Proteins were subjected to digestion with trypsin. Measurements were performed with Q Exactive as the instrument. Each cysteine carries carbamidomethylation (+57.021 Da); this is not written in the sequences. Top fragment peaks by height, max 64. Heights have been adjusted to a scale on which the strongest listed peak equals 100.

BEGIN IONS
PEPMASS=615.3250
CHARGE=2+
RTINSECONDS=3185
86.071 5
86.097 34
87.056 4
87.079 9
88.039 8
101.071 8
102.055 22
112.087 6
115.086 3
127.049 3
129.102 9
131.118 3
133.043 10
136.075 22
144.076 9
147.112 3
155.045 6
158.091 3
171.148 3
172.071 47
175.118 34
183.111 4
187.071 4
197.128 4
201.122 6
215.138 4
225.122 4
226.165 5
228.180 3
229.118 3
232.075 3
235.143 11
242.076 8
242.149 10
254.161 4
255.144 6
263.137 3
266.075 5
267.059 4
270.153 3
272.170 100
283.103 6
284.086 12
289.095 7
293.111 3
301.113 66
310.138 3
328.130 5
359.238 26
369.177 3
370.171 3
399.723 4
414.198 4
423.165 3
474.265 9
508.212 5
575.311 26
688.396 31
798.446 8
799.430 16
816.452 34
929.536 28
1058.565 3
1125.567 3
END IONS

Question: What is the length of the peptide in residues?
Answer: Length: 11 residues.

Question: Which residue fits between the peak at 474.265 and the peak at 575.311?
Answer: A residue mass of 101.048, that of threonine (T), matches the observed gap of 101.046.

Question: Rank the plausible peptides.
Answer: NGEIQLTDALR (99%)

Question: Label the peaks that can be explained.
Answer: 86.097 [imm(L/I)] | 87.056 [a1] | 88.039 [imm(D)] | 101.071 [imm(Q)] | 102.055 [imm(E)] | 112.087 [imm(R-17)] | 144.076 [a2] | 155.045 [b2-17] | 158.091 [y1-17] | 172.071 [b2] | 175.118 [y1] | 187.071 [int GE] | 197.128 [int LT-18] | 215.138 [int LT] | 242.149 [int IQ] | 283.103 [b3-18] | 284.086 [b3-17] | 301.113 [b3] | 359.238 [y3] | 399.723 [y7-18(2+)] | 414.198 [b4] | 474.265 [y4] | 575.311 [y5] | 688.396 [y6] | 798.446 [y7-18] | 799.430 [y7-17] | 816.452 [y7] | 929.536 [y8]

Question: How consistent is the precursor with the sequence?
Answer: That is an error of -4.6 ppm, since the calculated m/z is 615.3279.

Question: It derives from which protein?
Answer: UTP--glucose-1-phosphate uridylyltransferase (galU, A0A0K2GG59), residues 226 to 236.

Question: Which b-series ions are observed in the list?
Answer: b2, b3 and b4.